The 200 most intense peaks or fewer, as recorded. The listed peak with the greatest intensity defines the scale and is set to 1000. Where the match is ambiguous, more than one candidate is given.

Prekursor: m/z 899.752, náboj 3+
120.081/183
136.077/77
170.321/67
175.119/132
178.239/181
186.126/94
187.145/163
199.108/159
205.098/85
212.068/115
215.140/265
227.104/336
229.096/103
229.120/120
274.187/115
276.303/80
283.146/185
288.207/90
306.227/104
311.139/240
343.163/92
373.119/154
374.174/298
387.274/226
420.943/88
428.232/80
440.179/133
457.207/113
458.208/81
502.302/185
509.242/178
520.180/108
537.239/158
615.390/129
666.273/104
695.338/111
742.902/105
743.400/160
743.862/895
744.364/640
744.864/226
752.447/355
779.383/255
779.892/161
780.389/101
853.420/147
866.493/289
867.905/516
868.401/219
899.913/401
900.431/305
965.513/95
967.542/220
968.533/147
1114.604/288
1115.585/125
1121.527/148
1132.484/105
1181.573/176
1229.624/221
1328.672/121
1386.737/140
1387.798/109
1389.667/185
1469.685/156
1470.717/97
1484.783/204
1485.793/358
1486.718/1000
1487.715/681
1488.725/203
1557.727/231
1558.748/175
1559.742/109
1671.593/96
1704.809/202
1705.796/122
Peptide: IDNNPEFYFAPC[Carbamidomethyl]DFTNHIDIVR, probability 99%
Modified residues: carbamidomethylation on C12; Neutral mass: 2696.234 Da
Fragment matches: 120.081 -> imm(F) | 136.077 -> imm(Y) | 175.119 -> y1 | 199.108 -> int(PE-CO) | 227.104 -> int(PE) | 229.096 -> int(NN) | 229.120 -> b2 | 274.187 -> y2 | 283.146 -> int(FY-CO) | 311.139 -> int(FY) | 343.163 -> b3 | 373.119 -> int(PC[Carbamidomethyl]D) | 374.174 -> int(PEF) | 387.274 -> y3 | 440.179 -> b4-NH3 | 457.207 -> b4 | 458.208 -> int(FYF) | 502.302 -> y4 | 537.239 -> b5-NH3 | 615.390 -> y5 | 666.273 -> b6-NH3 | 695.338 -> y11++ | 743.862 -> y12++ | 744.364 -> y12++ isotope | 744.864 -> y12++ 2nd isotope | 752.447 -> y6 | 779.383 -> y13++ | 866.493 -> y7 | 967.542 -> y8 | 1114.604 -> y9 | 1229.624 -> y10 | 1389.667 -> y11 | 1469.685 -> y12-NH3 | 1486.718 -> y12 | 1487.715 -> y12 isotope | 1488.725 -> y12 2nd isotope | 1704.809 -> y14

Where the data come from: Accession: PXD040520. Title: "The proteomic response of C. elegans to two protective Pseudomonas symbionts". The biological material was derived from Caenorhabditis elegans. The sample: material: whole body; genotype: wild type; treatment: Pseudomonas lurida MYb11; time: 12 h post L4 (young adult); medium: peptone-free medium plates. enzyme=trypsin. Recorded with HCD fragmentation (instrument: Orbitrap Fusion Lumos).